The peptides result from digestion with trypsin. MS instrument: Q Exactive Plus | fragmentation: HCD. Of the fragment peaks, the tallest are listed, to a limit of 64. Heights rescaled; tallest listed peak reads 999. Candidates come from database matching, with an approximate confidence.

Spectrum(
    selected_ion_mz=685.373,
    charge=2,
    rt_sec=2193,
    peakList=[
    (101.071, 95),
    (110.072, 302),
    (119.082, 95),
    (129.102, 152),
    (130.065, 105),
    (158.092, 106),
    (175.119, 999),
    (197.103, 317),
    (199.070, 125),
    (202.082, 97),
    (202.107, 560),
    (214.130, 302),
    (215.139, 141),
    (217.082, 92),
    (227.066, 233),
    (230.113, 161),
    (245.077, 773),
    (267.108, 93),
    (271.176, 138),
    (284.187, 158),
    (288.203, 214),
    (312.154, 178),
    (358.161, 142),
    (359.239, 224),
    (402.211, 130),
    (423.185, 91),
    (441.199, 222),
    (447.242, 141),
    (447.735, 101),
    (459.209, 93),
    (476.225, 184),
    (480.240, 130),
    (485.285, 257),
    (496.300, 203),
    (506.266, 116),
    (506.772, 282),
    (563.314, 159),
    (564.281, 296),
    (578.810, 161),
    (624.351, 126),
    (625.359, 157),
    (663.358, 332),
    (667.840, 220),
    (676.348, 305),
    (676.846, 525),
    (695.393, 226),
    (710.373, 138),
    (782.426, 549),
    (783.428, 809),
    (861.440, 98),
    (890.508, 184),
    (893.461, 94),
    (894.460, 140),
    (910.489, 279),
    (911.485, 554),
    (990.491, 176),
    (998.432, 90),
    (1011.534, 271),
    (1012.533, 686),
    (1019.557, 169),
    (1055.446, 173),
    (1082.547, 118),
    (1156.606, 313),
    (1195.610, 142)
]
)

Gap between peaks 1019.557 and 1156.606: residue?
Here the gap is 137.049, a match for histidine (H) with its residue mass of 137.059.

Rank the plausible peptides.
1. GRHETTWTILR 0.99

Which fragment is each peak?
110.072 → imm. H
158.092 → y1-NH3
175.119 → y1
197.103 → b2-NH3
214.130 → b2
271.176 → y2-NH3
288.203 → y2
476.225 → b8-H2O 2+
480.240 → b4
578.810 → y9 2+
676.846 → p-NH3 2+
890.508 → y7
1019.557 → y8
1082.547 → b9
1156.606 → y9
1195.610 → b10
Probably mixed in: EDITQSAQHALR, 2+, precursor 684.85. Ions: b2 245.077, b3 358.161, y3 359.239, b4 459.209, y4 496.300, y6 695.393, y7 782.426, y8 910.489, y9 1011.534